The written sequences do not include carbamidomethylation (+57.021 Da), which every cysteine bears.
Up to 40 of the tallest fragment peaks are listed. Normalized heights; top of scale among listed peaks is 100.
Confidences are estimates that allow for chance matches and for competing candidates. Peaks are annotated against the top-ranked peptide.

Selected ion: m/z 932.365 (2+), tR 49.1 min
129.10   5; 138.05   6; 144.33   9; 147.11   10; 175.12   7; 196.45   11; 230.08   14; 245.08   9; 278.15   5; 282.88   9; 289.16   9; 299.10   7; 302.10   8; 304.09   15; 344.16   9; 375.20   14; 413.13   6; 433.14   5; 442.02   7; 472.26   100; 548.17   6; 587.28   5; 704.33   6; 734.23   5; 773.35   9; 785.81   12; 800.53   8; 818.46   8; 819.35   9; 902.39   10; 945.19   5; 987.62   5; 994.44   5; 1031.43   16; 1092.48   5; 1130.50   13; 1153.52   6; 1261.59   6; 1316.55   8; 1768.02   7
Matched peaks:
147.11,y1
278.15,y2
375.20,y3
472.26,y4
587.28,y5
773.35,y7
902.39,y8
1031.43,y9
1130.50,y10
1316.55,y12
304.09,b3
433.14,b4
548.17,b5
734.23,b7
129.10,y1-H2O
245.08,internal-DE
302.10,internal-GDE
Sequence: MGDEDGEVEEGEDPPMK (confident)
Elemental formula: C74H114N18O34S2 | Calculated monoisotopic mass: 1862.7186 Da | Share of listed intensity explained: 58% | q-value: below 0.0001 | Precursor neutral mass: 1862.715 Da

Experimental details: Sample source (organism): Sparus aurata. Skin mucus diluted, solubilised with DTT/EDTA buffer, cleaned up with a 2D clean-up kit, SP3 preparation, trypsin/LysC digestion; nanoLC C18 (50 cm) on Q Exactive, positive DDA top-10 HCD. Experimental condition: material: skin mucus; treatment: hypoxia. The protease used was trypsin. Instrument for these spectra: Q Exactive.